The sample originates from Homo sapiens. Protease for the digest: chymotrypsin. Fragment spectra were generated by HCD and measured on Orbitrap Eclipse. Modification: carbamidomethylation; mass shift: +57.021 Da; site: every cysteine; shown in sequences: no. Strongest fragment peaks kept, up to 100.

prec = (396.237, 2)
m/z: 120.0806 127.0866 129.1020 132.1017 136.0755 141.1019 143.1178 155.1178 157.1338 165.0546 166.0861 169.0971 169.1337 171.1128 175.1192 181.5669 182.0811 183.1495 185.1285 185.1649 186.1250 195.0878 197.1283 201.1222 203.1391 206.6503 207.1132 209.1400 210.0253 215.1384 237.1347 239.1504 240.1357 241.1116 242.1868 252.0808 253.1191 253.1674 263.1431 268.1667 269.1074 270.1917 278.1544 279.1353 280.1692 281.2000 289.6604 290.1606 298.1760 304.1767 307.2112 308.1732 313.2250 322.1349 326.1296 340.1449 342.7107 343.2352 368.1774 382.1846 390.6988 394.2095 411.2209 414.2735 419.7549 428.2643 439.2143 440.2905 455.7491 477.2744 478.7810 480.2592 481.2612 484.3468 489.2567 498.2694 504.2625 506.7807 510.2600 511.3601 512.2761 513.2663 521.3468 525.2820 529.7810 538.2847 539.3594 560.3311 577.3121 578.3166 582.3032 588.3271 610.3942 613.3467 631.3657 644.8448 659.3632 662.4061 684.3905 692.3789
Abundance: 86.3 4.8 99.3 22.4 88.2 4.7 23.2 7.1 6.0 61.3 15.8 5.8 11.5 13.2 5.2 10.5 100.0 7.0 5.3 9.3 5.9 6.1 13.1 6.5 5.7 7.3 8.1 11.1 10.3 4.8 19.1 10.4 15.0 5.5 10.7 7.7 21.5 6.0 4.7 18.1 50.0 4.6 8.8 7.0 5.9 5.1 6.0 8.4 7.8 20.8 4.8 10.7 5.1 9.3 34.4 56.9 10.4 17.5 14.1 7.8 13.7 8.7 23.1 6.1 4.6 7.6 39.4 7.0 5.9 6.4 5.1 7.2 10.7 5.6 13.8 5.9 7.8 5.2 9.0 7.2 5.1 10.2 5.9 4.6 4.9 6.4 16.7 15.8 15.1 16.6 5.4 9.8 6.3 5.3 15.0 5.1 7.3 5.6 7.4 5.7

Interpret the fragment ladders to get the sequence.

A precursor at m/z 396.237 with charge 2+ means a neutral mass of 790.459 Da.

Beginning at a proton (1.007), read the b ions from the N-terminus:
b2 242.1868: +241.1795 = maybe K + L/I; order not shown
b3 343.2352: +101.0484 = T
b4 440.2905: +97.0553 = P
b5 539.3594: +99.0689 = V
b6 610.3942: +71.0348 = A
From the last b ion up to MH+ less water: 163.06 = Y

Putting the steps together: [241.1795 Da]TPVAY. This is not a full sequence.

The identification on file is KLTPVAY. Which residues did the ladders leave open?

KL weighs 241.179, for the gap of 241.1795.
Whole peptide: calculated 790.459 Da, measured 790.459.

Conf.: 0.95
Interpreted peaks:
* 136.0755 = immonium Y
* 182.0811 = y1
* 242.1868 = b2
* 253.1191 = y2
* 343.2352 = b3
* 440.2905 = b4
* 511.3601 = a5
* 521.3468 = b5-18
* 539.3594 = b5
* 610.3942 = b6